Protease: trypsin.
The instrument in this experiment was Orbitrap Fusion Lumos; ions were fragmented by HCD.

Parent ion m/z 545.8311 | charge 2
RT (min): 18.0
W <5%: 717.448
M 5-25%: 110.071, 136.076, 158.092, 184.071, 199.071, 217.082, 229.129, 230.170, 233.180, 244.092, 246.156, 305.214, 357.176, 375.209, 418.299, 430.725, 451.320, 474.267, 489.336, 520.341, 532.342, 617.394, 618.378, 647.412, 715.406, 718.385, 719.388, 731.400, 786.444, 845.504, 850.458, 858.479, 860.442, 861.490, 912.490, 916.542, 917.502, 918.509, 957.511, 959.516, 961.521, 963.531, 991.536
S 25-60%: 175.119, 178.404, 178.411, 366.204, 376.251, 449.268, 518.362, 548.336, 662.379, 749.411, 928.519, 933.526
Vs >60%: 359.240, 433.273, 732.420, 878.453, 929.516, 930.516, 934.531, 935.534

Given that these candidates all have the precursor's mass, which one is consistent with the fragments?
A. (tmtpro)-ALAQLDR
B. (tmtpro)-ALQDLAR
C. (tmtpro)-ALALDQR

B, that is, (tmtpro)-ALQDLAR.

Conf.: 99%
Assignments:
  359.240 y3
  732.420 b4
  175.119 y1
  376.251 b1
  305.214 intact tag
  489.336 b2
  845.504 b5
  158.092 y1-NH3
  229.129 y2-NH3
  715.406 y6
  357.176 internal-LQD
  246.156 y2
  617.394 b3
  474.267 y4
  916.542 b6